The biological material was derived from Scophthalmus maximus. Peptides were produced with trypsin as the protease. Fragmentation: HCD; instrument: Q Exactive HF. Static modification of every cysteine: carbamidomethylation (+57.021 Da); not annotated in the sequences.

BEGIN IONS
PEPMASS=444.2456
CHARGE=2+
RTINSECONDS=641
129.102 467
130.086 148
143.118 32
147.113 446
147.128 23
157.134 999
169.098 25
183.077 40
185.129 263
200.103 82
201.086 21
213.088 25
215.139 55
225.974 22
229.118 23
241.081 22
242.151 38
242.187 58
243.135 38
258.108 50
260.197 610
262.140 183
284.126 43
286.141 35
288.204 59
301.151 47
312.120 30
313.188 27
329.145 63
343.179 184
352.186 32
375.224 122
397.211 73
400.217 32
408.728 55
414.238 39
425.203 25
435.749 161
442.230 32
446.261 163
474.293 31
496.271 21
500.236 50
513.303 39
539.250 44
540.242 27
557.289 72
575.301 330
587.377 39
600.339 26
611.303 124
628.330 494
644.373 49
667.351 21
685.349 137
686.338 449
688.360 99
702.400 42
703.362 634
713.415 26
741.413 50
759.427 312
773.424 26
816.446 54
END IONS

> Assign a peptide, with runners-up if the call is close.
ALQEALDK [almost certain, 99%]

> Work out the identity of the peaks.
y1 at 147.113, y2 at 262.140, y3 at 375.224, y4 at 446.261, y5 at 575.301, y6 at 703.362, y6^2 at 352.186, y7 at 816.446, y7^2 at 408.728, b2 at 185.129, b3 at 313.188, b4 at 442.230, y1-H2O at 129.102, y1-NH3 at 130.086, y5-H2O at 557.289, y6-H2O at 685.349, y6-NH3 at 686.338, y6-H2O^2 at 343.179, y7-NH3^2 at 400.217, b4-NH3 at 425.203, a2 at 157.134, a4 at 414.238, internal EA-H2O at 183.077, internal EA at 201.086, internal LD at 229.118, internal LQ at 242.151, internal QE at 258.108, internal QEA at 329.145

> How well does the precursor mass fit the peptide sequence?
Using the theoretical m/z of 444.2453, one obtains an error of +0.7 ppm.

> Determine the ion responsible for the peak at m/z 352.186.
m/z 352.186 represents y6^2, namely the last 6 residues (QEALDK), charge 2+.

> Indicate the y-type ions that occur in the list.
y1, y2, y3, y4, y5, y6 and y7.